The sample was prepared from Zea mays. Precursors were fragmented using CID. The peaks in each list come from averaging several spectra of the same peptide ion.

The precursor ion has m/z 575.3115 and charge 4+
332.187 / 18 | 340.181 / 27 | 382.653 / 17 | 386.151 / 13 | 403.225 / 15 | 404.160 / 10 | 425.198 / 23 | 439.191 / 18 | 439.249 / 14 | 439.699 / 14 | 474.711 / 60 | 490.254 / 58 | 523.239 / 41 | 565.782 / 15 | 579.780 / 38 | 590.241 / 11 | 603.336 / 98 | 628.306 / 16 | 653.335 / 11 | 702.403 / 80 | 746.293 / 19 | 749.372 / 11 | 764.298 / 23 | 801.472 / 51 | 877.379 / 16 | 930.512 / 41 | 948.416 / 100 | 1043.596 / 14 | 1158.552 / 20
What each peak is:
ion	m/z
y3 +GQK	332.187
y4 +A	403.225
y5 +S	490.254
y6 +L	603.336
y7 +V	702.403
y8 +V	801.472
y9 +E	930.512
y10 +L	1043.596
b3 +HEH	404.160
b4 +W	590.241
b6 +SS	764.298
b6++	382.653
b7 +L	877.379
b7++	439.191
b8 +A	948.416
b8++	474.711
b9++ +P	523.239
b10 +L	1158.552
b10++	579.780
b11++ +P	628.306
b13++ +LE	749.372
b3-H2O	386.151
b6-H2O	746.293
PLE internal	340.181
PLEV internal	439.249
b7++ isotope	439.699
What it could be: {"HEHWSSLAPLPLEVVLSAGQK": "99%"}
Chemical formula: C105H164N28O30
Monoisotopic mass: 2297.2168 Da
Bond coverage: 15 of 20